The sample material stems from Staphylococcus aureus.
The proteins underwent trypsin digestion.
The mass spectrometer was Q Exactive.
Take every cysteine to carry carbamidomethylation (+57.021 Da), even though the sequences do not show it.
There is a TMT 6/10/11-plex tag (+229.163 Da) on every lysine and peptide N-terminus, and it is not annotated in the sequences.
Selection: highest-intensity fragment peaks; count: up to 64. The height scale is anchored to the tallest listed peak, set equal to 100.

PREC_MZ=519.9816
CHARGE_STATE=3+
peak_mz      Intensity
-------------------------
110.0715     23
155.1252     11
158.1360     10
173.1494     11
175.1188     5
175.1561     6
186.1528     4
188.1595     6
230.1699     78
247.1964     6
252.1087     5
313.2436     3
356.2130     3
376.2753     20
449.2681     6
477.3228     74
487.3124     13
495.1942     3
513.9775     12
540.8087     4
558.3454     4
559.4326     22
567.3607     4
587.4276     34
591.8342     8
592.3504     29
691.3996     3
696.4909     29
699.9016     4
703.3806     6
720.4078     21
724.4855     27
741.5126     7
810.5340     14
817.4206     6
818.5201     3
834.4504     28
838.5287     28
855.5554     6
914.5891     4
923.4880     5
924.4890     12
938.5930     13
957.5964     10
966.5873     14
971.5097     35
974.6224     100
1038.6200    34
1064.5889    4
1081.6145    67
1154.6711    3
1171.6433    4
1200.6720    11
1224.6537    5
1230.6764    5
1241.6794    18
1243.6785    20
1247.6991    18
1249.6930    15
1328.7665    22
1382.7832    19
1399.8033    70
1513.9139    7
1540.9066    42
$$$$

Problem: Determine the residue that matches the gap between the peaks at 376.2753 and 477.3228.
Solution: A difference of 101.0475 is observed; it matches threonine (T), residue mass 101.0477.

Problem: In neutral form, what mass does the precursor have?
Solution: The value is 1556.923 Da, the product of (m/z − 1.00728) and 3.

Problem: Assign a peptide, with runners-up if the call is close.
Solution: KHNQDTK, probability 99%

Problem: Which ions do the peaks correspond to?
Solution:
imm(H): 110.0715
cleaved tag: 230.1699
HN internal: 252.1087
y(1): 376.2753
y(2): 477.3228
HNQD internal: 495.1942
p-18^3: 513.9775
a(1): 559.4326
b(1): 587.4276
b(6)^2: 591.8342
y(3): 592.3504
a(2): 696.4909
y(4)-17: 703.3806
y(4): 720.4078
b(2): 724.4855
a(3): 810.5340
y(5)-17: 817.4206
y(5): 834.4504
b(3): 838.5287
a(4): 938.5930
b(4): 966.5873
y(6): 971.5097
b(5)-17: 1064.5889
b(5): 1081.6145